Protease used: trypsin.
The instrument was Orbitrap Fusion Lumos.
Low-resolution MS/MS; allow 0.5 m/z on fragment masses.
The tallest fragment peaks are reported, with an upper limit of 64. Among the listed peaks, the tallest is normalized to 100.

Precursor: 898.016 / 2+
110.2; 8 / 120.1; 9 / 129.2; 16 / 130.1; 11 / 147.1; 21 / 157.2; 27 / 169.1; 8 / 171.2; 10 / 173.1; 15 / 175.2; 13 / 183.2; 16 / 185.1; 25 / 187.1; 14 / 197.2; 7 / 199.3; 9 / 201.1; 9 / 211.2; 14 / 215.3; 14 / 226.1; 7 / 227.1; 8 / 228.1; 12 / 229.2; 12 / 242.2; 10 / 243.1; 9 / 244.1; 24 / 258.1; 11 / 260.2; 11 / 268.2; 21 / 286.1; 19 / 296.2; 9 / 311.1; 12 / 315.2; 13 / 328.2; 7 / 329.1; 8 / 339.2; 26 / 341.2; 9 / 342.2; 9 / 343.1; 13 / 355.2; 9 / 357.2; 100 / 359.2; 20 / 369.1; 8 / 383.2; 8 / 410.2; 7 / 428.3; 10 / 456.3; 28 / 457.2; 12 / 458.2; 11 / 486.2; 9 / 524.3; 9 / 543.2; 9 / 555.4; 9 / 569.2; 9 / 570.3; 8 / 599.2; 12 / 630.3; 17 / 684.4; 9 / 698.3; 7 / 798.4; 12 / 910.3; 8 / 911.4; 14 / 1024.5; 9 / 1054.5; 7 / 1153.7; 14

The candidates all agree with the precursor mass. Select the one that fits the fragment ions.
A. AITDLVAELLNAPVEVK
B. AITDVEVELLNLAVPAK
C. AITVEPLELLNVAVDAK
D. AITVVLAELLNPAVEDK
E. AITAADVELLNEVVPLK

It is E, AITAADVELLNEVVPLK. The matched b and y ions number 6 for A, 5 for B, 3 for C, 4 for D and 14 for E.

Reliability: very strong
Peaks accounted for: 129.2 (y1-H2O), 147.1 (y1), 157.2 (a2), 185.1 (b2), 242.2 (y2-H2O), 258.1 (a3), 260.2 (y2), 268.2 (b3-H2O), 286.1 (b3), 329.1 (a4), 339.2 (b4-H2O or y3-H2O), 357.2 (y3 or b4), 410.2 (b5-H2O), 428.3 (b5), 456.3 (y4), 457.2 (y4 13C), 543.2 (b6), 555.4 (y5), 684.4 (y6), 798.4 (y7), 911.4 (y8), 1024.5 (y9), 1153.7 (y10)